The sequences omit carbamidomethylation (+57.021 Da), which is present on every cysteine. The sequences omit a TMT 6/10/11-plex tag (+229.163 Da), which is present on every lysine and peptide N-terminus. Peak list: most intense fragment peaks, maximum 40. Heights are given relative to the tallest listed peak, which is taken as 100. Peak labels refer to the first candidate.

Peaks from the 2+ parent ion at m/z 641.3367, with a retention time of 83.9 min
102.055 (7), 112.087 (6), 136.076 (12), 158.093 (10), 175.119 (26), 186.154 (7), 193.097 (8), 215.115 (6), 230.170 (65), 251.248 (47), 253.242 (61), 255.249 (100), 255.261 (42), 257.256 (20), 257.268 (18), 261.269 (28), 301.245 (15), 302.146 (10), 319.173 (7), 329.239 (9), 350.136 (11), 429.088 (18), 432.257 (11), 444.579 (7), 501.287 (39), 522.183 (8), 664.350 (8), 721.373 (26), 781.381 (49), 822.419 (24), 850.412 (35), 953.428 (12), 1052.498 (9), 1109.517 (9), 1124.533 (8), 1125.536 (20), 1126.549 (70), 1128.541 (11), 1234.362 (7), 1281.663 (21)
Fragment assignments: y1 +R 175.119, y3 +SG 319.173, y4 +I 432.257, y7 +YGE 781.381, y9 +GD 953.428, b1 +V 329.239, b3 +GD 501.287, b4 +Y 664.350, b5 +G 721.373, b6 +E 850.412, y1-17 158.093, y2-17 215.115, y3-17 302.146, a1 301.245, a6 822.419, parent 1281.663, internal-YGE 350.136, Imm-E 102.055, Imm-R-17 112.087, Imm-Y 136.076, whole tag 230.170
Proposed sequence: VGDYGEISGR - very strong
Modifications: only the fixed ones
Chemical formula: C52[13C]4H89N14[15N]O19
Theoretical neutral mass: 1280.6564 Da
Precursor mass error: +1.9 ppm
Cleavages seen: 7 of 9
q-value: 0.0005
Order not fixed by the main ion series: G2-D3, S8-G9

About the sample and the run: This sample is of Cyprinodon variegatus origin. Sample conditions: run type: fraction series; material: liver; sex: male; TMT mix: 5 ethinyl estradiol 100 ng/L pools and 5 solvent control (DMSO) pools; time: 7 days exposure. Proteolytic enzyme: trypsin. The spectra were recorded on LTQ Orbitrap Elite.